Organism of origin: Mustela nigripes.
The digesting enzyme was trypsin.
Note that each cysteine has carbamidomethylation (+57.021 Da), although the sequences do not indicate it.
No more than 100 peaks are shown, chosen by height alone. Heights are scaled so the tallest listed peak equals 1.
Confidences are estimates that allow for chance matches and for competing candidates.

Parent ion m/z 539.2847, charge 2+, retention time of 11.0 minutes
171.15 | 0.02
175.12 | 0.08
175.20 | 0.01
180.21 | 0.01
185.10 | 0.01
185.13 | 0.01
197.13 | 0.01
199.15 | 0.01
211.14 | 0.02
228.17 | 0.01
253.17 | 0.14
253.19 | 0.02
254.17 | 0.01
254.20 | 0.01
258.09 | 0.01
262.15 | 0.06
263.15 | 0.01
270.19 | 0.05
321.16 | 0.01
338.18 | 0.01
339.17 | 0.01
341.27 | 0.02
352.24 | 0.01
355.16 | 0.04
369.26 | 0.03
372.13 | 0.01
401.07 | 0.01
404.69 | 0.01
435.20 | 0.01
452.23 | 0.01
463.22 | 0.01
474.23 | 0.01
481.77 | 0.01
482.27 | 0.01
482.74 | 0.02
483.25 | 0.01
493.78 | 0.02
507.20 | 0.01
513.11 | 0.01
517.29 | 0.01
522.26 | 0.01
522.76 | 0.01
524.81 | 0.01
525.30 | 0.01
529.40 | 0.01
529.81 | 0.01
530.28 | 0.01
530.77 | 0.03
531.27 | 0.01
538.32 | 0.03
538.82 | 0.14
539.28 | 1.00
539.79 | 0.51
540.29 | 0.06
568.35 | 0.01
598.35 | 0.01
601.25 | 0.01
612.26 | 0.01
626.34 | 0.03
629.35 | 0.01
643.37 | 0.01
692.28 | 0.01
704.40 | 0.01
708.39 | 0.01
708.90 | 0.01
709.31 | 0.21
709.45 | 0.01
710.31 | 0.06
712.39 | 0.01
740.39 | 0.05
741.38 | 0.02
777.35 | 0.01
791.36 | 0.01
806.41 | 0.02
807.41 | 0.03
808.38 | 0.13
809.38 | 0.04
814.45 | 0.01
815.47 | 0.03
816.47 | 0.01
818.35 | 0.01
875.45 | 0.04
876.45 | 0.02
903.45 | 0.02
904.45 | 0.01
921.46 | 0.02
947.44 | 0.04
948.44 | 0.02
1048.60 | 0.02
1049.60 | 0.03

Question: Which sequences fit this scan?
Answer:
1. IRVPCNYR, confident

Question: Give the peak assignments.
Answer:
175.12  y1
197.13  int. VP
253.17  b2-17
254.17  b2-17 13C
258.09  int. PC
270.19  b2
321.16  y2-17
338.18  y2
341.27  a3
352.24  b3-17
355.16  y5^2+
369.26  b3
372.13  int. PCN
404.69  y6^2+
435.20  y3-17
452.23  y3
474.23  y7-17^2+
482.74  y7^2+
530.28  p-18^2+
530.77  p-17^2+
531.27  p-17^2+ 13C
539.28  p^2+
539.79  p^2+ 13C
540.29  p^2+ 13C2
598.35  a5
612.26  y4
626.34  b5
692.28  y5-17
709.31  y5
710.31  y5 13C
712.39  a6
740.39  b6
791.36  y6-17
808.38  y6
809.38  y6 13C
875.45  a7
876.45  a7 13C
903.45  b7
904.45  b7 13C
947.44  y7-17
948.44  y7-17 13C

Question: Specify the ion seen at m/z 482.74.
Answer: Ion: y7^2+. m/z: 482.74. Corresponds to the last 7 residues (RVPCNYR), charge 2+.